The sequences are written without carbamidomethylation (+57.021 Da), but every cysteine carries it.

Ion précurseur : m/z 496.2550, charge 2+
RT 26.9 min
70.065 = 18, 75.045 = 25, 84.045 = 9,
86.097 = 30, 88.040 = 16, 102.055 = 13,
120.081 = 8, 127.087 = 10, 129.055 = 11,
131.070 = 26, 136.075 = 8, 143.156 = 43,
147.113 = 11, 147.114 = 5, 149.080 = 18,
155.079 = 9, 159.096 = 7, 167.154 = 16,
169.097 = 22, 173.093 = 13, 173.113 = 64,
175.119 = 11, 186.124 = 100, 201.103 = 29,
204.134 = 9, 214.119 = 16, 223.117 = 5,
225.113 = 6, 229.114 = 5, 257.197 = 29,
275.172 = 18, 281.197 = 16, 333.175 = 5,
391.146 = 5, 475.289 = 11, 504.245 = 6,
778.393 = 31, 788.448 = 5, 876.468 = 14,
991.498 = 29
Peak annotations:
147.113,y1 +K
204.134,y2 +G
275.172,y3 +A
475.289,y5 +SL
778.393,y8 +STD
214.119,b2 +NV
186.124,a2
391.146,int(STDS)
86.097,L/I immonium
88.040,D immonium
Best hit: NVSTDSLAGK
Est. probability: 0.99
Calculated mass: 990.4982 Da
Precursor error: -2.8 ppm
Bond coverage: 5 of 9
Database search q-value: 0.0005
Measured neutral mass: 990.495 Da
Order not fixed by the main ion series: N1-V2, S3-D5, S6-L7

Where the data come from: The sample: organism: Physcomitrella patens. The digest was prepared with trypsin. Measurements were performed with Q Exactive as the instrument.